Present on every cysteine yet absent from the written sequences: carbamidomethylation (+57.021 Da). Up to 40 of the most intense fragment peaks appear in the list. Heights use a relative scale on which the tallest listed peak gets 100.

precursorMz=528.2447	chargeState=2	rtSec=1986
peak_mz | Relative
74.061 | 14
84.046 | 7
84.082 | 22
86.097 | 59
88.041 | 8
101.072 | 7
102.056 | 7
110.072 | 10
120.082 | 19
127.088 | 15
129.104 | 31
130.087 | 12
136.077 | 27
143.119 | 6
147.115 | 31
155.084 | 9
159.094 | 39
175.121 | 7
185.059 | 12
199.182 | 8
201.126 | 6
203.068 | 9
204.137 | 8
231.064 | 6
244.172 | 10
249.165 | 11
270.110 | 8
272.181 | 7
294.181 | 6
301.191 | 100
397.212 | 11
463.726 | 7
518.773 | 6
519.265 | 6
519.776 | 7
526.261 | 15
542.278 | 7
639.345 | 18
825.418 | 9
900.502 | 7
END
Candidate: DDWIESYK (high)
Elemental formula: C48H66N10O17
Monoisotopic mass: 1054.4607 Da
Explained intensity: 51%
Bonds covered: 5 of 7
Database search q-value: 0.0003
Ion assignments: 84.046 (immonium E-H2O) | 84.082 (immonium K-NH3) | 86.097 (immonium L/I) | 88.041 (a1) | 102.056 (immonium E) | 129.104 (y1-H2O) | 130.087 (y1-NH3) | 136.077 (immonium Y) | 147.115 (y1) | 159.094 (immonium W) | 203.068 (a2) | 231.064 (b2) | 397.212 (y3) | 526.261 (y4) | 639.345 (y5) | 825.418 (y6)

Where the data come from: The sample was prepared from Homo sapiens. Recorded for this sample: strain: HK-2; material: cells. The protease used was trypsin. The peptide ions were fragmented by HCD; the mass spectrometer was Q Exactive.